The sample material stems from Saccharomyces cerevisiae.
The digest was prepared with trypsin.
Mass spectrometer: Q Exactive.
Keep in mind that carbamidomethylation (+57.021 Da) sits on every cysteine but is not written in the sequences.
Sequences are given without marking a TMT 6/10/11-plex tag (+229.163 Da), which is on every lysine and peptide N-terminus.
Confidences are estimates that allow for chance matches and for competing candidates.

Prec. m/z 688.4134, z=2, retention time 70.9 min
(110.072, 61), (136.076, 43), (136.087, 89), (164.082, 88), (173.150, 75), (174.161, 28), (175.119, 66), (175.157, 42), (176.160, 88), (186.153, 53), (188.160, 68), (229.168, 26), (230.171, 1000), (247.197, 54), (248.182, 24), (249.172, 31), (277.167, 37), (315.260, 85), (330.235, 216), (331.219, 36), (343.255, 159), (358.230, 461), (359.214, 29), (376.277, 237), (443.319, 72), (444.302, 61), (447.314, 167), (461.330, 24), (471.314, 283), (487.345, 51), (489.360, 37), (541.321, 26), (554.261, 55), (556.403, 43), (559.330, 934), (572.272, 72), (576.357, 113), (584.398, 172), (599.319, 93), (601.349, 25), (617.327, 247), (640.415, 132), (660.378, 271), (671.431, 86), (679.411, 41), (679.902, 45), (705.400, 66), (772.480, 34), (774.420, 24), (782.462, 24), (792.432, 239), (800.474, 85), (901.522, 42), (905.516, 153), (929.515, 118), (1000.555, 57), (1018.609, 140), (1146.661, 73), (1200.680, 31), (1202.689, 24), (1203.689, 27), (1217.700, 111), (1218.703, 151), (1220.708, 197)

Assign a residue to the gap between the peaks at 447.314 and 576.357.
The interval measures 129.043 and matches glutamate (E), residue mass 129.043.

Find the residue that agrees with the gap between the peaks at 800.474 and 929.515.
The residue matching the gap of 129.041 is glutamate (E), residue mass 129.043.

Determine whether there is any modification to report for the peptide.
Modifications to report: none.

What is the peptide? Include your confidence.
QLLSEEAK - 99%

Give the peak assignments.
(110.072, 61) ?, (136.076, 43) ?, (136.087, 89) ?, (164.082, 88) ?, (173.150, 75) ?, (174.161, 28) ?, (175.119, 66) ?, (175.157, 42) ?, (176.160, 88) ?, (186.153, 53) ?, (188.160, 68) ?, (229.168, 26) ?, (230.171, 1000) intact tag, (247.197, 54) ?, (248.182, 24) ?, (249.172, 31) ?, (277.167, 37) ?, (315.260, 85) ?, (330.235, 216) a1, (331.219, 36) ?, (343.255, 159) ?, (358.230, 461) b1, (359.214, 29) ?, (376.277, 237) y1, (443.319, 72) a2, (444.302, 61) ?, (447.314, 167) y2, (461.330, 24) ?, (471.314, 283) b2, (487.345, 51) ?, (489.360, 37) ?, (541.321, 26) ?, (554.261, 55) ?, (556.403, 43) a3, (559.330, 934) y3-NH3, (572.272, 72) ?, (576.357, 113) y3, (584.398, 172) b3, (599.319, 93) ?, (601.349, 25) ?, (617.327, 247) ?, (640.415, 132) ?, (660.378, 271) ?, (671.431, 86) b4, (679.411, 41) p-H2O++, (679.902, 45) p-NH3++, (705.400, 66) y4, (772.480, 34) a5, (774.420, 24) y5-H2O, (782.462, 24) b5-H2O, (792.432, 239) y5, (800.474, 85) b5, (901.522, 42) a6, (905.516, 153) y6, (929.515, 118) b6, (1000.555, 57) b7, (1018.609, 140) y7, (1146.661, 73) ?, (1200.680, 31) ?, (1202.689, 24) ?, (1203.689, 27) ?, (1217.700, 111) ?, (1218.703, 151) ?, (1220.708, 197) ?

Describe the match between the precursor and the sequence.
The mass error is -0.1 ppm, as the calculated m/z is 688.4135.

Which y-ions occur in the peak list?
y1, y2, y3, y4, y5, y6 and y7.